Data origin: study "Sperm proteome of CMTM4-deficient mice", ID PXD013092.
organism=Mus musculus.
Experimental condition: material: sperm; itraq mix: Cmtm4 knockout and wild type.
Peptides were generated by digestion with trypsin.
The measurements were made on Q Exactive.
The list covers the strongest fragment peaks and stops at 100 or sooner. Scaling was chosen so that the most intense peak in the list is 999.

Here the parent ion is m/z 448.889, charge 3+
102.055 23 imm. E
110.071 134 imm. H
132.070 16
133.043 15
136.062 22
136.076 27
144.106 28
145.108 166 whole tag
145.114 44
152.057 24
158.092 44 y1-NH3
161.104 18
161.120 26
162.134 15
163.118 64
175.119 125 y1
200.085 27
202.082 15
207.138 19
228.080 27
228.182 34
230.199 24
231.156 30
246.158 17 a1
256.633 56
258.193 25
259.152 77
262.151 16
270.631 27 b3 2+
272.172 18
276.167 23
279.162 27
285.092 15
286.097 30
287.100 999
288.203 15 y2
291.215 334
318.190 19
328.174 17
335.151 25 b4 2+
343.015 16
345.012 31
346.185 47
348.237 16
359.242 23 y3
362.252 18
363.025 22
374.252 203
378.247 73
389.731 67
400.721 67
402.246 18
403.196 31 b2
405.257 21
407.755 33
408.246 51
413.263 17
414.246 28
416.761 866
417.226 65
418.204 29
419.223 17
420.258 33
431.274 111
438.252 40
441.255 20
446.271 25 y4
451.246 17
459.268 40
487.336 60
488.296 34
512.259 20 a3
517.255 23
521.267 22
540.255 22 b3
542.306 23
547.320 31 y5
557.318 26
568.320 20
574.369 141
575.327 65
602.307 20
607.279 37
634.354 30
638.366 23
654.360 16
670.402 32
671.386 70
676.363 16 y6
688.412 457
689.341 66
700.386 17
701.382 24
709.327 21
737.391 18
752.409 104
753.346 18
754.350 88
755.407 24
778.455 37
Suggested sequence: [+144.1021]-EEHEETSAIR, 90%
PTMs: an iTRAQ 4-plex tag on the N-terminus; Share of listed intensity explained: 12%; Cleavages seen: 8 of 9; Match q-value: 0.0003; Source protein: SEC24 homolog D, COPII coat complex component (Sec24d, Q6NXL1); Organism: Mus musculus; Measured neutral mass: 1343.645 Da; Order taken from the database: E1-E2